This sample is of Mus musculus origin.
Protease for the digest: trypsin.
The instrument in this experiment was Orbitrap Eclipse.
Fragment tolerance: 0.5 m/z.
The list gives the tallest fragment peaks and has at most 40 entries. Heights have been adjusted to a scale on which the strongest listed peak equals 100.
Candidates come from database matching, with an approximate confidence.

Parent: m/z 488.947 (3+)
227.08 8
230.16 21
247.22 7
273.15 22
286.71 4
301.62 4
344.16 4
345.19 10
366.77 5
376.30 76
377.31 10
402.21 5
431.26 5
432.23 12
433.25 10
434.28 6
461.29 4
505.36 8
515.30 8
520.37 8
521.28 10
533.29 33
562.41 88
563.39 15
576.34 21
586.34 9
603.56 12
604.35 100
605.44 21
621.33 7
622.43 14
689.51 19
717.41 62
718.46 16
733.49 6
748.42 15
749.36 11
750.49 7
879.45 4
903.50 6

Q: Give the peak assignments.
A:
ion	m/z
y1	376.30
y2	562.41
y3	748.42
y4^2	431.26
b1	345.19
b2	432.23
b3	533.29
b4	604.35
b5	717.41
b6	903.50
b3-H2O	515.30
b4-H2O	586.34
a3	505.36
y1 13C	377.31
y2 13C	563.39
b4 13C	605.44
b5 13C	718.46

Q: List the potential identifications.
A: {"(tmt)-DSTALWWK(tmt)": "99%"}